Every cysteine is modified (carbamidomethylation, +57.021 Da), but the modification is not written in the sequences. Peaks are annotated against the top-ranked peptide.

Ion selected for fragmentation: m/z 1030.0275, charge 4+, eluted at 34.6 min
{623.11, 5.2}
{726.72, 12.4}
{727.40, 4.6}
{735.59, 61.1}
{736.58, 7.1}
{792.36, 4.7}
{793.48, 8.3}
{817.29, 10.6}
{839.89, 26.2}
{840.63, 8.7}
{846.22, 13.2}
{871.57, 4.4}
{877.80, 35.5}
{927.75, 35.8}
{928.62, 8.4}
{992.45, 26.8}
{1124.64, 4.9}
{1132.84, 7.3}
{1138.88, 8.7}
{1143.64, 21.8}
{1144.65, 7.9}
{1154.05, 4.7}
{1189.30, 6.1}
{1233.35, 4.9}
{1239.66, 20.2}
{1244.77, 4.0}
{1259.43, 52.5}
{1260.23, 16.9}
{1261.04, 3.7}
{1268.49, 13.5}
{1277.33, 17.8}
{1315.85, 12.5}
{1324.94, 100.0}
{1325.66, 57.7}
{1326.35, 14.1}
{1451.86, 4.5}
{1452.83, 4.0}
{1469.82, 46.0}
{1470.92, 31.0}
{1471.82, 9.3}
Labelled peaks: y7 (817.29); y10 (1143.64); y11 (1244.77); y11++ (623.11); y13 (1469.82); y13++ (735.59); y21++ (1132.84); b16++ (927.75); b19+++ (726.72); b20++ (1154.05); b21+++ (793.48); b23++ (1268.49); b23+++ (846.22); b24++ (1324.94); b27+++ (992.45); b31+++ (1138.88); y13-H2O (1451.86); y24-H2O++ (1326.35); b23-H2O++ (1259.43); b24-H2O++ (1315.85); y13 isotope (1470.92)
What it could be:
#1 NKIEPQAPVDKDLYELPPEEAASIPQTPTQLSDVIDR [strong]
Mods: none
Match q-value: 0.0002
Protein: Glutamine synthetase (glnA1, P9WN39)

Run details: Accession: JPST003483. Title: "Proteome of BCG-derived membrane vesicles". The analysed material came from Mycobacterium tuberculosis variant bovis BCG. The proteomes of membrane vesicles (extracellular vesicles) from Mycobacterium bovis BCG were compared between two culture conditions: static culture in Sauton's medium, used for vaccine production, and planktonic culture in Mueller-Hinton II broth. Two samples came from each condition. Sample conditions: strain: BCG; material: membrane vesicles; extract: SDS-PAGE in-gel tryptic digest. The protein sample was treated with trypsin for digestion. Instrument: LTQ Orbitrap Velos Pro. Fragment tolerance: 0.5 m/z.